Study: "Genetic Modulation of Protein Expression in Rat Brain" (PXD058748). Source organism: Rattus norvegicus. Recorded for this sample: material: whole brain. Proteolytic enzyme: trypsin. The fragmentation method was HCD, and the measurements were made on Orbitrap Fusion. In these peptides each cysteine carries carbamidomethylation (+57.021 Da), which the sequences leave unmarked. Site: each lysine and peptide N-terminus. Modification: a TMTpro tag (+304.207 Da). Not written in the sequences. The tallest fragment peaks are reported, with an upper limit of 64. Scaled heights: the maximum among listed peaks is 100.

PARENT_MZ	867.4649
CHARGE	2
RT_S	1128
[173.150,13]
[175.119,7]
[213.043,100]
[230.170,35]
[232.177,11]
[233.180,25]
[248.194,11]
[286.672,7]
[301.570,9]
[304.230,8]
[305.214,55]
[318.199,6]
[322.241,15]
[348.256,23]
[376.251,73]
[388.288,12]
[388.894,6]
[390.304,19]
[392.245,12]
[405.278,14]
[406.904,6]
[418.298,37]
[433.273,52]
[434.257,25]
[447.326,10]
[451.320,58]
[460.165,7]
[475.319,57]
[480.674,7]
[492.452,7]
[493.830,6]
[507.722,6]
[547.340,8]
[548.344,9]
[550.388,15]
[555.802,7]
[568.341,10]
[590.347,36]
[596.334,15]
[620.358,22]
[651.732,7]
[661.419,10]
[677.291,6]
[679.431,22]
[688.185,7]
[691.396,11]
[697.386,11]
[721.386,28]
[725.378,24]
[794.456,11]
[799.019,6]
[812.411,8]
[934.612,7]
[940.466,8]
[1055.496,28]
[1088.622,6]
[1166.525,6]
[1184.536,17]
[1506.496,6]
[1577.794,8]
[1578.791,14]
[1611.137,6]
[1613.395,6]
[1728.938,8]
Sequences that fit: {"QYESQDEVK": "near certain, 99%"}
Mods: only the fixed ones | Elemental formula: C63[13C]14H122N14[15N]4O26 | Error: +1.4 ppm | Explained intensity: 33% | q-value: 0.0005 | Protein match: Intraflagellar transport protein 140 homolog (Ift140, F1LY69) | Precursor neutral mass: 1732.915 Da | Order taken from the database: none
Peak identities:
| m/z | ion |
|---|---|
| 451.320 | y(1) |
| 305.214 | cleaved tag |
| 433.273 | b(1) |
| 1055.496 | b(6) |
| 725.378 | b(3) |
| 679.431 | y(3) |
| 1184.536 | b(7) |
| 550.388 | y(2) |
| 596.334 | b(2) |
| 405.278 | a(1) |
| 697.386 | a(3) |
| 794.456 | y(4) |
| 661.419 | y(3)-18 |
| 568.341 | a(2) |
| 940.466 | b(5) |
| 812.411 | b(4) |
| 460.165 | int. ESQD |
| 1166.525 | b(7)-18 |